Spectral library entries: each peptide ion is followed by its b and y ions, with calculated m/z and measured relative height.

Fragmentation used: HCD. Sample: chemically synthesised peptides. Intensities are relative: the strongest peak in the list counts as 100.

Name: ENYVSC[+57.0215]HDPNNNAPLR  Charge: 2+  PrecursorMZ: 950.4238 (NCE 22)
175.119 7 y1
385.256 22 y3
407.156 8 b3
697.815 12 y12²⁺
747.349 12 y13²⁺
828.881 21 y14²⁺
890.346 21 b7
895.474 100 y8
1005.373 93 b8
1010.501 36 y9
1147.560 9 y10
1394.623 13 y12

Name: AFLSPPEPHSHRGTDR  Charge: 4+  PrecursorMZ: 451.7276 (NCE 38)
175.119 66 y1
219.113 22 b2
290.146 1 y2
322.494 2 y8³⁺
332.197 2 b3
354.844 9 y9³⁺
371.191 4 y6²⁺
414.707 12 y7²⁺
430.210 10 y11³⁺
448.215 8 y4
462.560 14 y12³⁺
483.237 12 y8²⁺
531.763 100 y9²⁺
532.264 50 b10²⁺
596.284 21 y10²⁺
644.811 77 y11²⁺
693.337 6 y12²⁺
741.375 1 y6

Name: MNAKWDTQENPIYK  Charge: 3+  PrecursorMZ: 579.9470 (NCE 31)
147.113 37 y1
246.091 48 b2
260.660 9 y4²⁺
310.176 90 y2
317.128 17 b3
317.682 2 y5²⁺
423.260 12 y3
424.192 10 b7²⁺
445.223 8 b4
496.756 2 y8²⁺
520.313 100 y4
552.743 2 b9²⁺
609.764 8 b10²⁺
631.302 10 b5
634.356 51 y5
647.309 3 y10²⁺
711.357 35 y11²⁺
746.329 25 b6
746.875 44 y12²⁺
763.398 85 y6
803.897 56 y13²⁺
847.377 18 b7
891.457 31 y7
992.505 25 y8
1104.478 3 b9
1107.532 26 y9
1218.521 7 b10
1293.611 49 y10

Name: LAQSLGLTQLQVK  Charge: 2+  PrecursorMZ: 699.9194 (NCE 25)
147.113 16 y1
185.128 13 b2
246.181 11 y2
313.187 19 b3
374.240 9 y3
400.219 16 b4
487.324 10 y4
513.303 16 b5
607.859 18 y11²⁺
615.382 7 y5
643.377 15 y12²⁺
716.430 39 y6
829.514 13 y7
886.536 100 y8
999.620 19 y9
1086.652 30 y10

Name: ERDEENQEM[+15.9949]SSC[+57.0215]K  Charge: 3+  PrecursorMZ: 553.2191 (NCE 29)
147.113 24 y1
307.143 25 y2
314.625 10 y5²⁺
387.157 36 b6²⁺
394.175 28 y3
451.186 33 b7²⁺
481.208 81 y4
515.707 9 b8²⁺
530.221 41 b4
628.243 100 y5
629.240 27 y10²⁺
659.263 87 b5
756.272 10 b12²⁺
757.286 75 y6
773.306 72 b6
885.344 9 y7
901.365 28 b7

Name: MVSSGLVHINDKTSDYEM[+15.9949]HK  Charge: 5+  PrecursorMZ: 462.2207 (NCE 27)
147.113 20 y1
216.107 4 y3²⁺
231.116 23 b2
284.172 6 y2
342.811 4 y8³⁺
362.160 14 y5²⁺
431.207 7 y3
463.190 5 y7²⁺
513.714 13 y8²⁺
545.247 30 y13³⁺
560.250 7 y4
577.761 7 y9²⁺
578.270 32 y14³⁺
615.965 13 y15³⁺
634.972 100 y16³⁺
663.983 87 y17³⁺
675.308 7 b18³⁺
692.296 13 y11²⁺
692.993 56 y18³⁺
723.313 13 y5
748.838 16 y12²⁺
817.367 26 y13²⁺
838.340 5 y6
866.902 11 y14²⁺
923.444 4 y15²⁺
925.372 16 y7
951.954 4 y16²⁺
1026.420 8 y8

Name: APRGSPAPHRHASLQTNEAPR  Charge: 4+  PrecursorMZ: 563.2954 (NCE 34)
169.097 2 b2
175.119 14 y1
272.172 27 y2
283.656 18 b6²⁺
319.174 7 b7²⁺
343.209 41 y3
388.876 8 b11³⁺
408.204 2 y7²⁺
412.555 20 b12³⁺
436.230 9 b9²⁺
441.566 62 b13³⁺
469.252 20 b5
472.251 41 y4
479.260 19 b14³⁺
514.281 13 b10²⁺
521.947 55 b15³⁺
555.629 3 b16³⁺
566.305 3 b6
582.810 21 b11²⁺
586.294 63 y5
593.643 6 b17³⁺
618.329 16 b12²⁺
636.658 2 b18³⁺
637.342 51 b7
660.337 3 b19³⁺
661.845 49 b13²⁺
687.342 100 y6
690.361 7 y12²⁺
718.387 75 b14²⁺
758.890 10 y13²⁺
782.416 43 b15²⁺
807.416 27 y14²⁺
815.401 27 y7
832.940 3 b16²⁺
928.485 6 y8
1015.517 2 y9

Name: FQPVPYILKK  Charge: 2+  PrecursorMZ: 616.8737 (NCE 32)
147.113 6 y1
275.208 4 y2
276.134 59 b2
373.187 2 b3
381.250 10 y6²⁺
388.292 7 y3
430.784 1 y7²⁺
472.255 1 b4
479.310 8 y8²⁺
501.376 5 y4
664.439 1 y5
761.492 66 y6
860.560 4 y7
957.613 100 y8

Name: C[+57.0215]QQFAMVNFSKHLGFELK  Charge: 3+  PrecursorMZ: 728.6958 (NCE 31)
147.113 69 y1
260.197 51 y2
289.096 100 b2
389.239 8 y3
417.155 41 b3
422.240 9 y7²⁺
564.224 8 b4
593.329 14 y5
660.359 8 y11²⁺
706.413 13 y6
709.893 16 y12²⁺
775.413 24 y13²⁺
810.932 70 y14²⁺
843.472 52 y7
884.466 85 y15²⁺
948.495 47 y16²⁺
962.945 11 b16²⁺
1058.599 25 y9
1205.668 11 y10
1319.711 29 y11

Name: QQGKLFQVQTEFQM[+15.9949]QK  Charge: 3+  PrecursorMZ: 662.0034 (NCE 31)
147.113 18 y1
257.124 8 b2
275.171 6 y2
349.171 4 y5²⁺
422.207 27 y3
465.264 5 b8²⁺
528.245 4 y8²⁺
550.265 23 y4
644.338 14 b11²⁺
697.334 62 y5
702.393 19 b6
826.376 48 y6
830.452 5 b7
864.443 32 y14²⁺
927.424 100 y7
1055.483 45 y8
1154.551 18 y9

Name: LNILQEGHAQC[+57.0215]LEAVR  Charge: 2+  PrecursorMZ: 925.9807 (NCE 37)
175.119 30 y1
228.134 100 b2
274.187 13 y2
341.218 33 b3
345.224 11 y3
747.382 17 y6
875.440 12 y7
946.477 30 y8
1140.558 28 y10
1269.600 15 y11
1397.659 24 y12